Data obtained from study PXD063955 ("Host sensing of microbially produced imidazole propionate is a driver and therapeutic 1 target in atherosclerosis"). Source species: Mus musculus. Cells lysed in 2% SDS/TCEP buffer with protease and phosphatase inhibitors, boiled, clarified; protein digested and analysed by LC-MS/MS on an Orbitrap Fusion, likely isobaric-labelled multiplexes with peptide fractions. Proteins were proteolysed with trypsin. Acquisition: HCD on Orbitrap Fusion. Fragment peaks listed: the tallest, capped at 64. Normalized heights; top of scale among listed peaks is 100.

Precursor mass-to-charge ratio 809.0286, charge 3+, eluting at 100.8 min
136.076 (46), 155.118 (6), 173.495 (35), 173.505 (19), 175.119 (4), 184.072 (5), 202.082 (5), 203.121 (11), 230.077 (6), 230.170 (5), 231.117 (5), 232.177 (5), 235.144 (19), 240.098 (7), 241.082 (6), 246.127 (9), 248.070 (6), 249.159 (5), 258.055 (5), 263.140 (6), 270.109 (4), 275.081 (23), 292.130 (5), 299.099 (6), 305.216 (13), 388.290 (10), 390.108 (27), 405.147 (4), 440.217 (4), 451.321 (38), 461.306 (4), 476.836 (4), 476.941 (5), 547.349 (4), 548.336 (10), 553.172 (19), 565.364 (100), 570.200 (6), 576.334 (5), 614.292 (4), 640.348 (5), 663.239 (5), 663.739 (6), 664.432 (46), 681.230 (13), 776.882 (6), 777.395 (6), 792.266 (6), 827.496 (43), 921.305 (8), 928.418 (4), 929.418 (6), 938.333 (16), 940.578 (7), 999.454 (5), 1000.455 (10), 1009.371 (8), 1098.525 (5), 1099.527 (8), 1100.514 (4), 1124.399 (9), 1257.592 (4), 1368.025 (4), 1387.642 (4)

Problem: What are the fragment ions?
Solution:
451.321 → y1
565.364 → y2
664.432 → y3
827.496 → y4
940.578 → y5
275.081 → b2
390.108 → b3
553.172 → b4
681.230 → b5
938.333 → b7
1009.371 → b8
1124.399 → b9
548.336 → y2-NH3
258.055 → b2-NH3
792.266 → b6-NH3
921.305 → b7-NH3
184.072 → internal NS-H2O
202.082 → internal NS
230.077 → internal DN
235.144 → internal YV-CO
248.070 → internal SC(+57.02)
263.140 → internal YV
292.130 → internal YQ
136.076 → imm Y
305.216 → whole tag

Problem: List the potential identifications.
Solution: NC(+57.02)DYQQEADNSC(+57.02)IYVNK(+304.21), 0.99

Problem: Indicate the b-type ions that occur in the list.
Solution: b2, b3, b4, b5, b7, b8 and b9.

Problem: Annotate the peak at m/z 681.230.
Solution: The ion b5 gives the peak at m/z 681.230; it corresponds to the first 5 residues (NCDYQ), charge 1+.